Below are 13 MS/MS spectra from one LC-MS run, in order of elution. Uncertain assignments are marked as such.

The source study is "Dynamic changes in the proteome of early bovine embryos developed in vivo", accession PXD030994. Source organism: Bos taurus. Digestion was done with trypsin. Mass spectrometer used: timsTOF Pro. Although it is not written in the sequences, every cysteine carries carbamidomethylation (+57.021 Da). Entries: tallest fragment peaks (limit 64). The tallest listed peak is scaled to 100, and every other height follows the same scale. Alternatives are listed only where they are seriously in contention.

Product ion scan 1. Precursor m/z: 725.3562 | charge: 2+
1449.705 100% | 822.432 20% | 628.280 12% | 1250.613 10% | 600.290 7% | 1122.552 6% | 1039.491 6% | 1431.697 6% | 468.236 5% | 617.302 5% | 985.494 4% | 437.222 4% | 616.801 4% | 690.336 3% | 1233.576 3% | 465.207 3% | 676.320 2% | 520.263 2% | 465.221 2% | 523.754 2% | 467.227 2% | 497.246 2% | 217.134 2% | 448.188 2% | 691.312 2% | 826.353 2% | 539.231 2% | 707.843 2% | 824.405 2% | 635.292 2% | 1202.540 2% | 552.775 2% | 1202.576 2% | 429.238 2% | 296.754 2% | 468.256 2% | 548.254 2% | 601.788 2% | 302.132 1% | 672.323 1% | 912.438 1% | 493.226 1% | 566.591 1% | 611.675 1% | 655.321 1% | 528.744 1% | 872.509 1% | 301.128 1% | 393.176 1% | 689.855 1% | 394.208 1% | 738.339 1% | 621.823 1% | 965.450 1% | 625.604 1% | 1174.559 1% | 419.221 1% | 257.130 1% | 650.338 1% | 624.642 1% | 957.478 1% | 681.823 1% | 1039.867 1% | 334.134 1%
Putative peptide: AQQHYPVSAGYTK 99%
Theoretical neutral mass: 1448.7048 Da | Share of listed intensity explained: 72% | Protein: Lipoprotein lipase (LPL, P11151) | Measured neutral mass: 1448.698 Da | Order not shown by the fragments: A1-Q2, P6-V7, S8-G10, T12-K13
Marked peaks: 393.176 -> internal AGYT | 437.222 -> a4 | 448.188 -> b4-17 | 465.221 -> b4 | 497.246 -> internal HYPV | 552.775 -> y10-18^2+ | 600.290 -> a5 | 601.788 -> b11^2+ | 616.801 -> y11-18^2+ | 617.302 -> y11-17^2+ | 628.280 -> b5 | 822.432 -> y8 | 824.405 -> b7 | 965.450 -> b9-17 | 985.494 -> y9 | 1039.491 -> b10 | 1122.552 -> y10 | 1233.576 -> y11-17 | 1250.613 -> y11 | 1449.705 -> parent

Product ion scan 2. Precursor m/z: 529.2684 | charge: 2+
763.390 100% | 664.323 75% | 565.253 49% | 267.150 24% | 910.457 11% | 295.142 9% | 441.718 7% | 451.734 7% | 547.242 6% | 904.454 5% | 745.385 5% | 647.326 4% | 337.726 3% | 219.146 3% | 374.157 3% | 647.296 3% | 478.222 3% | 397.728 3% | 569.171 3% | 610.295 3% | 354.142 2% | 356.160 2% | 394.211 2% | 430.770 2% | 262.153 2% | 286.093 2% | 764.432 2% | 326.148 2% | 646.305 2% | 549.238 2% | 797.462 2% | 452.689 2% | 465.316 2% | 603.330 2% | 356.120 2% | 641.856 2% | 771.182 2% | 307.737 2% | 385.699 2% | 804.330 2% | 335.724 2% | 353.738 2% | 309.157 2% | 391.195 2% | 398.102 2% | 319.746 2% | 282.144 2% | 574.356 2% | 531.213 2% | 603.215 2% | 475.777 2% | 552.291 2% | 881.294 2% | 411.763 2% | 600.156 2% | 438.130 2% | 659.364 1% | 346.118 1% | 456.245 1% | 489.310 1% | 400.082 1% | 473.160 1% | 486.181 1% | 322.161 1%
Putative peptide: FFVVSSESR 99%
Theoretical neutral mass: 1056.5240 Da | Share of listed intensity explained: 73% | Protein: Basigin (BSG, A0AAA9SSZ2) | Measured neutral mass: 1056.522 Da | Order not shown by the fragments: S8-R9
Marked peaks: 262.153 -> y2 | 267.150 -> a2 | 295.142 -> b2 | 391.195 -> y3 | 394.211 -> b3 | 478.222 -> y4 | 547.242 -> y5-18 | 565.253 -> y5 | 646.305 -> y6-18 | 647.296 -> y6-17 | 664.323 -> y6 | 745.385 -> y7-18 | 763.390 -> y7 | 910.457 -> y8

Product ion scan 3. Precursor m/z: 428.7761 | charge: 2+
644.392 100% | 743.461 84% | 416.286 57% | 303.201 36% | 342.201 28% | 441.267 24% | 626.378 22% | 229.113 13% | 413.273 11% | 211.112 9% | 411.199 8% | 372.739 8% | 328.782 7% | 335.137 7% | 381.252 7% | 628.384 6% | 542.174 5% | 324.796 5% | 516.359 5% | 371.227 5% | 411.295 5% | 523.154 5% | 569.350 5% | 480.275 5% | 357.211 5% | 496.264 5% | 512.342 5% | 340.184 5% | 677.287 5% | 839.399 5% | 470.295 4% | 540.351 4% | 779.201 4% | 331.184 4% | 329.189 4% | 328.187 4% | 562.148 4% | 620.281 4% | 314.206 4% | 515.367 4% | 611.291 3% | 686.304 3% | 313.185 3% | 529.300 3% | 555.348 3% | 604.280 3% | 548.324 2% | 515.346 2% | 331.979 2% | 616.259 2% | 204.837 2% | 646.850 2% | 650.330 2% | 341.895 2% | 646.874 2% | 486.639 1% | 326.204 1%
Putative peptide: IVEVLVGK 99%
Theoretical neutral mass: 855.5430 Da | Share of listed intensity explained: 65% | Protein: Parkinson disease protein 7 homolog (PARK7, Q5E946) | Measured neutral mass: 855.538 Da | Order not shown by the fragments: V6-K8
Marked peaks: 303.201 -> y3 | 314.206 -> a3 | 328.187 -> internal VEV | 342.201 -> b3 | 413.273 -> a4 | 416.286 -> y4 | 441.267 -> b4 | 515.346 -> y5 | 626.378 -> y6-18 | 644.392 -> y6 | 743.461 -> y7

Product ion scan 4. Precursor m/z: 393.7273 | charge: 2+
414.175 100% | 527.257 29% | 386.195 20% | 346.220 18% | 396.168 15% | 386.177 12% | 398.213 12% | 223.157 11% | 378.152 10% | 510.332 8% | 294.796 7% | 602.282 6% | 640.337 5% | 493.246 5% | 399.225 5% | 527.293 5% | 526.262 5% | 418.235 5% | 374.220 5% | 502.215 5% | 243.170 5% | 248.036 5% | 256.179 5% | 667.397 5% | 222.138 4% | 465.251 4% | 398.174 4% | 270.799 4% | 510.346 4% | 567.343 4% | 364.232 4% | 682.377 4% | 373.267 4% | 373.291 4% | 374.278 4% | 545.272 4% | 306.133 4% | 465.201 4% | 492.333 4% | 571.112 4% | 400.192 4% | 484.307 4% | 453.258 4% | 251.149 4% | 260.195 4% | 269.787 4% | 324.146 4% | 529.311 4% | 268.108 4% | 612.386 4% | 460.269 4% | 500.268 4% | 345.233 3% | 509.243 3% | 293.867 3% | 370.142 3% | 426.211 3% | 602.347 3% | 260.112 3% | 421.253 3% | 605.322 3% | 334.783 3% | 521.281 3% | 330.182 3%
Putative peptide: not identified
Measured neutral mass: 785.440 Da

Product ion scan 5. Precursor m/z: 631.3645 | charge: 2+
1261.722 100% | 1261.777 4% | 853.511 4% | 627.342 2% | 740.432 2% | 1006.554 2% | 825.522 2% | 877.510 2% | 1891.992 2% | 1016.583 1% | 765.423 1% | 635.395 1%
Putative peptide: VRELELLYAR 90%
Theoretical neutral mass: 1260.7190 Da | Share of listed intensity explained: 94% | Protein: Major vault protein (MVP, Q3SYU9) | Measured neutral mass: 1260.714 Da | Order not shown by the fragments: V1-R2, L4-E5, A9-R10
Marked peaks: 627.342 -> b5 | 635.395 -> y5 | 740.432 -> b6 | 825.522 -> a7 | 853.511 -> b7 | 877.510 -> y7 | 1006.554 -> y8 | 1016.583 -> b8 | 1261.722 -> parent

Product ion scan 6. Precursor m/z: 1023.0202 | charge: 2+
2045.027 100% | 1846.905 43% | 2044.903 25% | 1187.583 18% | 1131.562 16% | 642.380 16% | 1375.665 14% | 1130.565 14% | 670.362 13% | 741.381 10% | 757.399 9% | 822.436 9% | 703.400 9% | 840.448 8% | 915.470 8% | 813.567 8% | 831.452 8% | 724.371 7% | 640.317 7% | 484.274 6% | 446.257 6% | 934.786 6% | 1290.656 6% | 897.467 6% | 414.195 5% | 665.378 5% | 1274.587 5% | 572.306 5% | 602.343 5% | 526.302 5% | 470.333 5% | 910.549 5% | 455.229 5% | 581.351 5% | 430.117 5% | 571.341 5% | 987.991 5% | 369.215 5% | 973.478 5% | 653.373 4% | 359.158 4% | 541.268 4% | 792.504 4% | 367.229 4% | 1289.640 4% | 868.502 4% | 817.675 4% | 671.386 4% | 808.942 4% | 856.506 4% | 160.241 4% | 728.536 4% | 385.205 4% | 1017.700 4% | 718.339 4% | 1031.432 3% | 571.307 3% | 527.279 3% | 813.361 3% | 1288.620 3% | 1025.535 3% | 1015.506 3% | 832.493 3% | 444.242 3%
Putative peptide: VVLGDSVSTGPSDQTGVAEVK 99%
Theoretical neutral mass: 2044.0324 Da | Share of listed intensity explained: 59% | Protein: Guided entry of tail-anchored proteins factor (CAMLG, Q32LF9) | Measured neutral mass: 2044.026 Da | Order not shown by the fragments: L3-D5, P11-D13, G16-V17, A18-K21
Marked peaks: 385.205 -> internal VLGD | 446.257 -> y4 | 484.274 -> b5 | 571.307 -> b6 | 602.343 -> y6 | 642.380 -> a7 | 670.362 -> b7 | 703.400 -> y7 | 757.399 -> b8 | 831.452 -> y8 | 840.448 -> b9-18 | 897.467 -> b10-18 | 915.470 -> b10 | 973.478 -> y20^2+ | 1015.506 -> y10-18 | 1130.565 -> y11 | 1131.562 -> y11 isotope | 1187.583 -> y12 | 1288.620 -> y13 | 1375.665 -> y14 | 1846.905 -> y19 | 2045.027 -> parent

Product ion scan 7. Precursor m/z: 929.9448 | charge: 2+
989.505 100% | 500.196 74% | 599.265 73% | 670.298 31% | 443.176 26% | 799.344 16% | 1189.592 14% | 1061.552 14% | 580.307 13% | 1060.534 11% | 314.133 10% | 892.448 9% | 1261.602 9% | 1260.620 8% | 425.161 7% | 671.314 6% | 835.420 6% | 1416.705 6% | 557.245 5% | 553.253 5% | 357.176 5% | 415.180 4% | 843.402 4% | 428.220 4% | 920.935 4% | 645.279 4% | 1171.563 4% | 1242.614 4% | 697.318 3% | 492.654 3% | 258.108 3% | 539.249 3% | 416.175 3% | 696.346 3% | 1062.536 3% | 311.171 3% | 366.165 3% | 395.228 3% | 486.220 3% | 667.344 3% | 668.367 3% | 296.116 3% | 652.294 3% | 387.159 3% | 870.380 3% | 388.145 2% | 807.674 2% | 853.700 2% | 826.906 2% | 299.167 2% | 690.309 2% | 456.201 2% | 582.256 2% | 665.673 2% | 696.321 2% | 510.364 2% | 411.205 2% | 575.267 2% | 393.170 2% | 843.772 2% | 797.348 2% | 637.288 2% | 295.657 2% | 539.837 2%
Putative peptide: [Acetyl]-AEAEGVAEAPGPASGQTFK 99%
Theoretical neutral mass: 1857.8745 Da | Share of listed intensity explained: 78% | Protein: Reticulophagy regulator family member 3 (RETREG3, E1BBW7) | Measured neutral mass: 1857.875 Da | Order not shown by the fragments: A1-A3, P12-A13, G15-Q16, T17-K19
Marked peaks: 258.108 -> internal AEG | 314.133 -> b3 | 357.176 -> internal AEGV | 395.228 -> y3 | 415.180 -> a4 | 425.161 -> b4-18 | 443.176 -> b4 | 500.196 -> b5 | 580.307 -> y5 | 599.265 -> b6 | 652.294 -> b7-18 | 667.344 -> y6 | 670.298 -> b7 | 799.344 -> b8 | 835.420 -> y8 | 870.380 -> b9 | 892.448 -> y9 | 920.935 -> parent-18^2+ | 989.505 -> y10 | 1060.534 -> y11 | 1171.563 -> y12-18 | 1189.592 -> y12 | 1242.614 -> y13-18 | 1260.620 -> y13 | 1416.705 -> y15

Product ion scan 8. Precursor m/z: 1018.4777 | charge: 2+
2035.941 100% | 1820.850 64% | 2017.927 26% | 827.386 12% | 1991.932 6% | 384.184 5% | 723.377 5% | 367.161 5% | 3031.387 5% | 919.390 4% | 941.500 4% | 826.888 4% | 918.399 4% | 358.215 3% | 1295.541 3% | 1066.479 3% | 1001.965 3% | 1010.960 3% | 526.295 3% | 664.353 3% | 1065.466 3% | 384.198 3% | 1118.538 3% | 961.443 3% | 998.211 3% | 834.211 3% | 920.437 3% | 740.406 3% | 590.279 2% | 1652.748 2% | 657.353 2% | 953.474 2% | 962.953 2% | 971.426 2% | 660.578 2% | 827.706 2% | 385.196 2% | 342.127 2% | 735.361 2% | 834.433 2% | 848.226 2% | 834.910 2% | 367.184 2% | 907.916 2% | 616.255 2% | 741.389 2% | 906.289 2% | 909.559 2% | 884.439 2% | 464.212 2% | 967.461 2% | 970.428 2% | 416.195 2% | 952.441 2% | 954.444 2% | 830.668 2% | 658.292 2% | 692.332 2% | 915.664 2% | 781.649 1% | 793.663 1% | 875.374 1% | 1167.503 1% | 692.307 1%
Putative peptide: NTPAPFIETFPEDEEATK 90%
Theoretical neutral mass: 2034.9422 Da | Share of listed intensity explained: 62% | Protein: Glutamate--cysteine ligase (GCLC, A0A3Q1MN33) | Measured neutral mass: 2034.941 Da | Order not shown by the fragments: P3-A4, P5-I7, E8-T9, P11-E12, D13-K18
Marked peaks: 342.127 -> internal PED | 367.161 -> b4-17 | 384.184 -> b4 | 464.212 -> b5-17 | 526.295 -> internal PAPFI | 692.307 -> y6 | 723.377 -> b7-18 | 735.361 -> internal PFIETF | 741.389 -> b7 | 826.888 -> y14^2+ | 918.399 -> y8 | 952.441 -> y17-18^2+ | 953.474 -> b9-18 | 954.444 -> b9-17 | 961.443 -> y17^2+ | 1065.466 -> y9 | 1118.538 -> b10 | 1295.541 -> y11 | 1652.748 -> y14 | 1820.850 -> y16 | 2035.941 -> parent

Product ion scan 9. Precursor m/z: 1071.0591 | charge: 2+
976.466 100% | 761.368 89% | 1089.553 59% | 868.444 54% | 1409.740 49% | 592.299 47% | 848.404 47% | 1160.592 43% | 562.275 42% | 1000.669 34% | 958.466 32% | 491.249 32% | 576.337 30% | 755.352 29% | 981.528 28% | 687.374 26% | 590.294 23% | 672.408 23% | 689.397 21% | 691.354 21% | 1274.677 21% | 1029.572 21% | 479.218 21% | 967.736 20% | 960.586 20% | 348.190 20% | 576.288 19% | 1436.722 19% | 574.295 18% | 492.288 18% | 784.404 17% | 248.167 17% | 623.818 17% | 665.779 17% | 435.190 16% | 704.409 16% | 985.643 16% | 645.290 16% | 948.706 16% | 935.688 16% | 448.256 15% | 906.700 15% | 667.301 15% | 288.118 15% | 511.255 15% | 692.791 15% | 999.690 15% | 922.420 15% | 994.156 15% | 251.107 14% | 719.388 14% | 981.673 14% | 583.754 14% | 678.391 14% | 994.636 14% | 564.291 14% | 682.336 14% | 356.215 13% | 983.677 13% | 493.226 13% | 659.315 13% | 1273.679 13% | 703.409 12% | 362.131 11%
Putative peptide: IIEYSVYLAIQSAQAGGETK 99%
Theoretical neutral mass: 2140.1052 Da | Share of listed intensity explained: 42% | Protein: Host cell factor 1 (HCFC1, E1BGF3) | Measured neutral mass: 2140.104 Da | Order not shown by the fragments: I1-E3, Y4-V6, A13-Q14, G16-K20
Marked peaks: 288.118 -> internal GET | 348.190 -> internal YLA | 356.215 -> b3 | 491.249 -> y5 | 493.226 -> internal IEYS | 562.275 -> y6 | 687.374 -> b6-18 | 761.368 -> y8 | 848.404 -> y9 | 868.444 -> b7 | 958.466 -> y10-18 | 976.466 -> y10 | 981.528 -> b8 | 1089.553 -> y11 | 1160.592 -> y12 | 1273.679 -> y13 | 1436.722 -> y14

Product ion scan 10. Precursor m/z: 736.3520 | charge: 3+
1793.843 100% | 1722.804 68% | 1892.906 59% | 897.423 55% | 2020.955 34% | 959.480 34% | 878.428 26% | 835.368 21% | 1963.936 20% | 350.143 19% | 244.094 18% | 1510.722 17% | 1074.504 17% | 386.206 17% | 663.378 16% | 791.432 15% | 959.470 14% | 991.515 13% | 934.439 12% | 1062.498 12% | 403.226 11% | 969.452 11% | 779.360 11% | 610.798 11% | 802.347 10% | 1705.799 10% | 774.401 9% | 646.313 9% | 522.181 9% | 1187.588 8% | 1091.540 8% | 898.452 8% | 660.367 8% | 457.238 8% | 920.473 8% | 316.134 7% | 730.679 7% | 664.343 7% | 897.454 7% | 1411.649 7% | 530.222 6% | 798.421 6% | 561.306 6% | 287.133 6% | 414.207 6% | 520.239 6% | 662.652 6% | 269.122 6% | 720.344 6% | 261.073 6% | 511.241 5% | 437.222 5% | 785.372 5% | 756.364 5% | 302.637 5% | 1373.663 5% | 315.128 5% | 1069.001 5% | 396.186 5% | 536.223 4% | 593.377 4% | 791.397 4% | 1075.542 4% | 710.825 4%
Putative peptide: ADGAVAPDHWLDPSDVWEVK 99%
Theoretical neutral mass: 2206.0331 Da | Share of listed intensity explained: 57% | Protein: DNA ligase (LIG1, A0A3S5ZPU0) | Measured neutral mass: 2206.034 Da | Order not shown by the fragments: A1-D2, P7-D8, P13-D15, W17-K20
Marked peaks: 244.094 -> b3 | 287.133 -> a4 | 315.128 -> b4 | 350.143 -> internal PDH | 396.186 -> b5-18 | 530.222 -> internal DVWE | 536.223 -> internal PDHW | 561.306 -> y4 | 660.367 -> y5 | 730.679 -> parent-17^3+ | 897.423 -> y15^2+ | 959.480 -> y8 | 1074.504 -> y9 | 1187.588 -> y10 | 1373.663 -> y11 | 1510.722 -> y12 | 1722.804 -> y14 | 1793.843 -> y15 | 1892.906 -> y16 | 1963.936 -> y17 | 2020.955 -> y18

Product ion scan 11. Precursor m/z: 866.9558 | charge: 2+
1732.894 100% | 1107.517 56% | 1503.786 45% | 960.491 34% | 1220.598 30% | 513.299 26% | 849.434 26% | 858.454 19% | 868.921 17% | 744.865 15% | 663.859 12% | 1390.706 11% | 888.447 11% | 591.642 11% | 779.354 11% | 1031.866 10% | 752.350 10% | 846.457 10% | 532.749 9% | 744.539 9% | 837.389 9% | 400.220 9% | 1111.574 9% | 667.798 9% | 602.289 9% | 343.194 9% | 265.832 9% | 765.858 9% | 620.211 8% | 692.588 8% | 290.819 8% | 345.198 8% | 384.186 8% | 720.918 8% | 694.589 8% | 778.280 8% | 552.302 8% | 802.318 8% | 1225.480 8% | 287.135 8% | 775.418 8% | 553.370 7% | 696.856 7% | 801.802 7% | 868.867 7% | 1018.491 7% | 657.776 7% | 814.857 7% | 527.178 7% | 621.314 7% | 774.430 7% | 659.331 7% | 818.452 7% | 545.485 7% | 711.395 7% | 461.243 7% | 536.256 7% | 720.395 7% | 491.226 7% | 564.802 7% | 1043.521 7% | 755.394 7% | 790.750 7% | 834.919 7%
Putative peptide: TQLGLIM[Oxidation]DGWNSLIR 99%
Theoretical neutral mass: 1731.8978 Da | Share of listed intensity explained: 43% | Protein: Phosphatidylinositol-3-phosphatase SAC1 (SACM1L, A6QL88) | Measured neutral mass: 1731.897 Da | Order not shown by the fragments: T1-Q2, G9-R15
Marked peaks: 343.194 -> b3 | 400.220 -> b4 | 513.299 -> b5 | 602.289 -> y10-17^2+ | 888.447 -> b8 | 960.491 -> y8 | 1043.521 -> y9-64 | 1107.517 -> y9 | 1220.598 -> y10 | 1390.706 -> y12 | 1503.786 -> y13 | 1732.894 -> parent

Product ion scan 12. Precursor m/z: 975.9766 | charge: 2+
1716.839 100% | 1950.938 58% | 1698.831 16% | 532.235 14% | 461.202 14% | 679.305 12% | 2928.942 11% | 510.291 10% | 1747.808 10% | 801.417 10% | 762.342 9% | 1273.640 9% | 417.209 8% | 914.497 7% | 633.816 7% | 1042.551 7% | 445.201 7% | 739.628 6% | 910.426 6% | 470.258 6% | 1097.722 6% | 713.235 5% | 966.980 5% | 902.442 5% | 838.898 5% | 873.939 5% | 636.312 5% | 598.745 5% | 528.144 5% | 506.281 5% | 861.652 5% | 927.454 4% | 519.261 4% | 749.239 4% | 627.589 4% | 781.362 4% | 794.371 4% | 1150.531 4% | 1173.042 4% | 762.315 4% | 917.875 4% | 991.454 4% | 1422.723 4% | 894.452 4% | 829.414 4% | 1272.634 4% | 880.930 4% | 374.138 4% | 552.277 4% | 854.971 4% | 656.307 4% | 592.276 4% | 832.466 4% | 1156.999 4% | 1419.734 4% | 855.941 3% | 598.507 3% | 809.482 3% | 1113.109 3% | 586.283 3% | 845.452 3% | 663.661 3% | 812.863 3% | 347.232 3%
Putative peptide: FSPEAFTEQLYQYVTK 99%
Theoretical neutral mass: 1949.9411 Da | Share of listed intensity explained: 55% | Protein: Alpha-1,3/1,6-mannosyltransferase ALG2 (ALG2, F6RWY3) | Measured neutral mass: 1949.939 Da | Order not shown by the fragments: P3-E4, T7-E8, Y11-Q12, V14-K16
Marked peaks: 347.232 -> y3 | 461.202 -> b4 | 510.291 -> y4 | 532.235 -> b5 | 679.305 -> b6 | 762.342 -> b7-18 | 801.417 -> y6 | 902.442 -> y15^2+ | 914.497 -> y7 | 966.980 -> parent-18^2+ | 1042.551 -> y8 | 1150.531 -> b10 | 1272.634 -> y10 | 1698.831 -> y14-18 | 1716.839 -> y14 | 1950.938 -> parent

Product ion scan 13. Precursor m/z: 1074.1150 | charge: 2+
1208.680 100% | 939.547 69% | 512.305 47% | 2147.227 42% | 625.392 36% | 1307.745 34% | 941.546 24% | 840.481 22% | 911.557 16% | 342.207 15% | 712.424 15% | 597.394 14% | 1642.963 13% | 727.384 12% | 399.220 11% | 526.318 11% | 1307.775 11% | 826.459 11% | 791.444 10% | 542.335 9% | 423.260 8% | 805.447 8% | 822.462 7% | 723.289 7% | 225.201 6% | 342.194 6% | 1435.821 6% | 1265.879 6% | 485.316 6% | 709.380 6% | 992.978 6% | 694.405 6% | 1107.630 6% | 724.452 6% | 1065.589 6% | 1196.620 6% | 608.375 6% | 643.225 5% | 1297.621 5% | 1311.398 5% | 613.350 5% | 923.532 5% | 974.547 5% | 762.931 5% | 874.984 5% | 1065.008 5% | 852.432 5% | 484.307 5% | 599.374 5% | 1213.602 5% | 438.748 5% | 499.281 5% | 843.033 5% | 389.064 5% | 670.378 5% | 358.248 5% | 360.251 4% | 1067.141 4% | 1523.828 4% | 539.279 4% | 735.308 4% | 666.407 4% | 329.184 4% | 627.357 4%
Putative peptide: ALVDILSQVPEAALQEILPK 90%
Theoretical neutral mass: 2146.2249 Da | Share of listed intensity explained: 54% | Protein: MYB binding protein 1a (MYBBP1A, E1BKX3) | Measured neutral mass: 2146.215 Da | Order not shown by the fragments: A1-D4, P10-A12, A13-Q15, E16-K20
Marked peaks: 329.184 -> internal LSQ | 399.220 -> b4 | 512.305 -> b5 | 597.394 -> a6 | 599.374 -> y5 | 625.392 -> b6 | 694.405 -> b7-18 | 712.424 -> b7 | 822.462 -> b8-18 | 840.481 -> b8 | 911.557 -> y8 | 923.532 -> y17-18^2+ | 939.547 -> b9 | 1065.589 -> parent-17^2+ | 1208.680 -> y11 | 1435.821 -> y13 | 2147.227 -> parent